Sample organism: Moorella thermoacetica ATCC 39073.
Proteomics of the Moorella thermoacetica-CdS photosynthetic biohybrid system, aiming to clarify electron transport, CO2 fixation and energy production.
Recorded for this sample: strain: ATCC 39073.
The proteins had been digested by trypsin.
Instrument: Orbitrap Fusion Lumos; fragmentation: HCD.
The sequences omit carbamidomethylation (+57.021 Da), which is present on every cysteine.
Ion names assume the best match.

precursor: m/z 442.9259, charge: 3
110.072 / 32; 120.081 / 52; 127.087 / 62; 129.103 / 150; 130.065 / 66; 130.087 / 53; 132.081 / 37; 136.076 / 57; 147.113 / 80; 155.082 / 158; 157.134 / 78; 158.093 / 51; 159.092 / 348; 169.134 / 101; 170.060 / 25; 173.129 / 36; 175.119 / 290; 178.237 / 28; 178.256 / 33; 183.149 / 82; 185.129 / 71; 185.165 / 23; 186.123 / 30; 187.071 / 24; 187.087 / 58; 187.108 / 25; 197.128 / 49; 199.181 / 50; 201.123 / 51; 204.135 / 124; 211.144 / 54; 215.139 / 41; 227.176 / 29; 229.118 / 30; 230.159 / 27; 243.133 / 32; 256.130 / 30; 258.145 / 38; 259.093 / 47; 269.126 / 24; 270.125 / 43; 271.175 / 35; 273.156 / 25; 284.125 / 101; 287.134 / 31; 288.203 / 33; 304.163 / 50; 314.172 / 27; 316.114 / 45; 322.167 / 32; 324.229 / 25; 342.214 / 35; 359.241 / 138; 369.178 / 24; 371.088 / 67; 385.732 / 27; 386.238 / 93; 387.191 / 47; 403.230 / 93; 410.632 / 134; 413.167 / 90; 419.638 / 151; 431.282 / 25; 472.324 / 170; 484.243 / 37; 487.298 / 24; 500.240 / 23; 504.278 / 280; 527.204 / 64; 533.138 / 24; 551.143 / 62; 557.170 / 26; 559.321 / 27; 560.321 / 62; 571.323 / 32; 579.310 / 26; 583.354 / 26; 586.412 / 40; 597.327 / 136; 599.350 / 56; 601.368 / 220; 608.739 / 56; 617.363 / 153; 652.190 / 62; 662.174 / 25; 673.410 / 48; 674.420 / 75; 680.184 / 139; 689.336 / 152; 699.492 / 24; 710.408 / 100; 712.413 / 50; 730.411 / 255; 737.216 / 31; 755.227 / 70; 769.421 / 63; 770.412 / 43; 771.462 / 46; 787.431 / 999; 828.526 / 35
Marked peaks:
y(1)	175.12
y(2)	304.16
y(3)	403.23
y(4)	504.28
y(5)	617.36
b(2)	258.15
b(3)	387.19
b(4)	484.24
b(5)	597.33
b(6)	710.41
y(1)-NH3	158.09
y(2)-NH3	287.13
y(5)-H2O	599.35
b(3)-H2O	369.18
b(5)-H2O	579.31
ID: KEEPLLLTVER (confidence 99%)
Chemical formula: C59H103N15O19; Share of listed intensity explained: 18%; Backbone bonds with an ion: 9 of 10; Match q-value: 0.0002; Observed mass: 1325.756 Da